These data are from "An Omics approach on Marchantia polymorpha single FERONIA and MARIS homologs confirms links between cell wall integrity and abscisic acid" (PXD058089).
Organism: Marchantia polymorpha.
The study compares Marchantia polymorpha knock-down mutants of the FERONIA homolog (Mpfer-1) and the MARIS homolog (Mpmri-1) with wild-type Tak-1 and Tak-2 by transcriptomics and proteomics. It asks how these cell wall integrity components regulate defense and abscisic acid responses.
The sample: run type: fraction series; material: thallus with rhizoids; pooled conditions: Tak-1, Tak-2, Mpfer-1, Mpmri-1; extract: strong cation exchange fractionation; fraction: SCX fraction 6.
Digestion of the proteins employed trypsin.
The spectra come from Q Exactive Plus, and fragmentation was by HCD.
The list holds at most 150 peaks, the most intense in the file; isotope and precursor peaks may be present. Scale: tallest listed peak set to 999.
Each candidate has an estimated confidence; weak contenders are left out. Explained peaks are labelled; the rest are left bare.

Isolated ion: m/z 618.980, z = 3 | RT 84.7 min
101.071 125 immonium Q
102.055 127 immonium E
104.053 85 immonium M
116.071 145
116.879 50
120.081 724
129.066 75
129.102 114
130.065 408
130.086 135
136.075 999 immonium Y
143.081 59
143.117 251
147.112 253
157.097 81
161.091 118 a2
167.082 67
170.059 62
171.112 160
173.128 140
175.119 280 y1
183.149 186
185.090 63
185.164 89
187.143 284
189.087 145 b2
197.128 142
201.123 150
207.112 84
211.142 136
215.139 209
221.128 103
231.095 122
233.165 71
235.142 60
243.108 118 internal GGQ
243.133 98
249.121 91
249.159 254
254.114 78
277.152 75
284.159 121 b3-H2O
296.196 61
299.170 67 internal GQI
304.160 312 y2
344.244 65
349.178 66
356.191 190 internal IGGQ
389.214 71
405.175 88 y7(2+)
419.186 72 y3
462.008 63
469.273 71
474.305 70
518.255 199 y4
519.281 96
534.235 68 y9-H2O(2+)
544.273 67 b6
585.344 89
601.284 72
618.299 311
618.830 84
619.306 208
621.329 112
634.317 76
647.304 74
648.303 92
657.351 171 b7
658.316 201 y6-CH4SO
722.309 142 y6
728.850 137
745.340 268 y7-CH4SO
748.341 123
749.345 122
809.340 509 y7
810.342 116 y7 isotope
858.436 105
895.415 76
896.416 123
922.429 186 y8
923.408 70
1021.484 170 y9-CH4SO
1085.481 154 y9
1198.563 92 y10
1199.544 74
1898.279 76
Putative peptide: STIGGQILYLSGM(+15.99)VDER
Confidence in the match: 99%
Other candidates: none in contention
Mods: oxidation on M13; Elemental formula: C79H131N21O28S; Matched intensity: 41%; Backbone bonds with an ion: 11 of 16; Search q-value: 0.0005; Observed mass: 1853.918 Da; Order not fixed by the main ion series: S1-T2, I3-Q6, G12-M13